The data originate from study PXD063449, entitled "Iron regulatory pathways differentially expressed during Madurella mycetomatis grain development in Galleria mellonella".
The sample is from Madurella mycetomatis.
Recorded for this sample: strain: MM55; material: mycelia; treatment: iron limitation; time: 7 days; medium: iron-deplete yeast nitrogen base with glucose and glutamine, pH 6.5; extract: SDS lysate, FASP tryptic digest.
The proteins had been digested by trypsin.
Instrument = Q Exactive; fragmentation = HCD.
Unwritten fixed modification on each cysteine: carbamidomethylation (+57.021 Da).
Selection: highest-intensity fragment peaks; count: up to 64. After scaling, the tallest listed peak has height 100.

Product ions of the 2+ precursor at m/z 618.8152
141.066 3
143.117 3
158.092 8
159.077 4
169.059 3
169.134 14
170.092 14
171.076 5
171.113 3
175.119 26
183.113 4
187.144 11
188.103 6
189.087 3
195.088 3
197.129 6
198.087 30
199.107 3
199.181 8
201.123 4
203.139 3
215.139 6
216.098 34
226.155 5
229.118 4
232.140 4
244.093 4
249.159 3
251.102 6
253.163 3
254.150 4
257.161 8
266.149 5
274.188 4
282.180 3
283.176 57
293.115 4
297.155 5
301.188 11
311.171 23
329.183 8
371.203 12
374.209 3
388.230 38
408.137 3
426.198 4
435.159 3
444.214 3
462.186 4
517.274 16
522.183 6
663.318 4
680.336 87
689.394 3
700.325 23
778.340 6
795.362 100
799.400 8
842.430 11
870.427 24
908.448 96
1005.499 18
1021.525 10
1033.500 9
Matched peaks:
175.119  y1
274.188  y2
388.230  y4
517.274  y5
680.336  y6
795.362  y7
908.448  y8
1021.525  y9
216.098  b3
329.183  b4
158.092  y1-NH3
257.161  y2-NH3
371.203  y4-NH3
778.340  y7-NH3
198.087  b3-H2O
311.171  b4-H2O
188.103  a3
301.188  a4
141.066  internal GT-H2O
159.077  internal GT
187.144  internal TI-CO
197.129  internal TI-H2O
201.123  internal ID-CO
215.139  internal TI
229.118  internal ID
244.093  internal EGG
293.115  internal YE
408.137  internal DYE
Call: GGTIIDYEGGVR [99%]
Calculated mass: 1235.6146 Da
Precursor mass error: +1.0 ppm
Intensity explained: 67%
Bonds covered: 8 of 11
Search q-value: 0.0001
Protein: UTP--glucose-1-phosphate uridylyltransferase (MMYC01_210161, A0A175VPZ3)
Taxon: Madurella mycetomatis
Neutral mass: 1235.616 Da
Order not fixed by the main ion series: G1-T3